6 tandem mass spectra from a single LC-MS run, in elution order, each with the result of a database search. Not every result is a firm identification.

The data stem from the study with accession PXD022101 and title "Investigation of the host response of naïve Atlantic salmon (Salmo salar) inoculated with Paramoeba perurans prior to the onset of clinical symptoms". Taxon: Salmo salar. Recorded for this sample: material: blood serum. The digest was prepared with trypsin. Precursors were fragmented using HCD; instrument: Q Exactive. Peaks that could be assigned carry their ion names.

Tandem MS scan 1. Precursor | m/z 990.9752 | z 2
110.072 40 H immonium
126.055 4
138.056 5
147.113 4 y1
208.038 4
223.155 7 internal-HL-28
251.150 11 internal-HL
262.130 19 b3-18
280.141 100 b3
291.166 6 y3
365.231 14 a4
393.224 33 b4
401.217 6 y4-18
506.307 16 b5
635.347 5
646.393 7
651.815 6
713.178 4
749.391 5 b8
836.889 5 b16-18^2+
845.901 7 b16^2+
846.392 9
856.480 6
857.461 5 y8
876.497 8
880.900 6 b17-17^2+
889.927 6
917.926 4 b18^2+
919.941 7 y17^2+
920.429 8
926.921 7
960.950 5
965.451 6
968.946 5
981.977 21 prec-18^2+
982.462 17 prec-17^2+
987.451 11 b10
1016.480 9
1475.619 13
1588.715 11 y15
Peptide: AAHLLGGETDHSHTLQSGK, carrying a sodium ion in place of a proton (+21.982 Da) at an undetermined site
Conf.: 90%
Species: Salmo salar

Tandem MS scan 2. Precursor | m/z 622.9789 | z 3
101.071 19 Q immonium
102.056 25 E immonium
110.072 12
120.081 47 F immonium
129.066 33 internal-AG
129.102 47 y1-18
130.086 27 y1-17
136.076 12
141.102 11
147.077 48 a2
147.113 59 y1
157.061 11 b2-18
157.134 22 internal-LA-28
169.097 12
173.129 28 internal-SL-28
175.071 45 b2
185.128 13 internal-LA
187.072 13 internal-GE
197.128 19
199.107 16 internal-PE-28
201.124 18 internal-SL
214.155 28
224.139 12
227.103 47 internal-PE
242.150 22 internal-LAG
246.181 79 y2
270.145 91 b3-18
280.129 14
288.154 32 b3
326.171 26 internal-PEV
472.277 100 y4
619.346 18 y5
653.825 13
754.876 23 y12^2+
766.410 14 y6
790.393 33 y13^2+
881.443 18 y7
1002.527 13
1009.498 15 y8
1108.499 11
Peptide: SSLAGEQK[+57.0215]QDFFPEVK
Conf.: 65%

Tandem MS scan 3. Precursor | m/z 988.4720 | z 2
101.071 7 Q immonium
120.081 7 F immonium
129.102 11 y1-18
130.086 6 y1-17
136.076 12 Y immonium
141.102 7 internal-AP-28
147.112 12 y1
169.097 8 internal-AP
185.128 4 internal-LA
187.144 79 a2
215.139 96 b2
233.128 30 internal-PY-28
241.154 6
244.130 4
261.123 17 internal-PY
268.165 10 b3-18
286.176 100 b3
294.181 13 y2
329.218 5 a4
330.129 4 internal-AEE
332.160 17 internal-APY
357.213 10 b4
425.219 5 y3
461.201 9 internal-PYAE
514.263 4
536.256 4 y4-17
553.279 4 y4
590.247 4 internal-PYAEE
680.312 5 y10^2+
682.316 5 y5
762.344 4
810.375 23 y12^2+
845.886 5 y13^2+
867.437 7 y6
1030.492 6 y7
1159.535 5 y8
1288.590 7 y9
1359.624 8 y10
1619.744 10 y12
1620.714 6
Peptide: TLAAPYAEEYK[+57.0215]EQMFK
Conf.: 75%

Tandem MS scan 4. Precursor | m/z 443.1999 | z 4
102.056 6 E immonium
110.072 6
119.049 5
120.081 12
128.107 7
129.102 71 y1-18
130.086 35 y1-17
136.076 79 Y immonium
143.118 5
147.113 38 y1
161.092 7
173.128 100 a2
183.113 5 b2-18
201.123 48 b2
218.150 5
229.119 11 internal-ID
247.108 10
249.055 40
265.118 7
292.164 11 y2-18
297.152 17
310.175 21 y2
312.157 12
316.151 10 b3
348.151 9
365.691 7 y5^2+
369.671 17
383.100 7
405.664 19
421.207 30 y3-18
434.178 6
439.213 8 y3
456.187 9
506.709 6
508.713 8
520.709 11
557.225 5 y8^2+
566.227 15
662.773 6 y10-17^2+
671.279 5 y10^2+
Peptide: SIDLLDDTEYKEYK and a calcium ion in place of two protons (+37.947 Da), position not fixed by the fragments
Conf.: 90%

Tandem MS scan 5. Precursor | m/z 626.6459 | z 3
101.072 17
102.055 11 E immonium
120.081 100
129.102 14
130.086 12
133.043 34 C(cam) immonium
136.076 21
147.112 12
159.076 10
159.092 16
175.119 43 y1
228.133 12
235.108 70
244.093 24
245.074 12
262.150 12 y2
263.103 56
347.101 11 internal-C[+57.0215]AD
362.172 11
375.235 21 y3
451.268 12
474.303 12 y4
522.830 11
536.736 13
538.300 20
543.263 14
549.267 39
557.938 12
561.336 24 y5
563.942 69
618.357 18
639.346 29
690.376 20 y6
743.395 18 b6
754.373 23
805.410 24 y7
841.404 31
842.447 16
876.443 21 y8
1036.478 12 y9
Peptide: K[+57.0215]TLVDEVC[+57.0215]ADESVLSR
Conf.: 25%
Alternative assignments: KTLVDE[+57.0215]VC[+57.0215]ADESVLSR (20%); KTLVD[+57.0215]EVC[+57.0215]ADESVLSR (10%); [+57.0215]-KTLVDEVC[+57.0215]ADESVLSR (10%)
Same sequence; the site is what is uncertain.

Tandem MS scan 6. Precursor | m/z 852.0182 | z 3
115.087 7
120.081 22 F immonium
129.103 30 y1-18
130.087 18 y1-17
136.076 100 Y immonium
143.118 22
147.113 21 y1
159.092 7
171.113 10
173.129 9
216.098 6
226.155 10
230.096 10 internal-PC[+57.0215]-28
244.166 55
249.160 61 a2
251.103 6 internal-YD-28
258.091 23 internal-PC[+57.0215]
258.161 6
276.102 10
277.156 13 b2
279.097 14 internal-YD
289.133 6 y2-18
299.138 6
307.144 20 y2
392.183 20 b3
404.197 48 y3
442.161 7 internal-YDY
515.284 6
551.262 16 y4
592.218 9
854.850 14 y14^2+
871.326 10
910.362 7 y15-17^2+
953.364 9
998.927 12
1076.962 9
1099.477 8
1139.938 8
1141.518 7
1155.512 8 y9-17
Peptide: IYDYYQPSDQAETEYVFPC[+57.0215]K, carrying a calcium ion in place of two protons (+37.947 Da) at an undetermined site
Conf.: 40%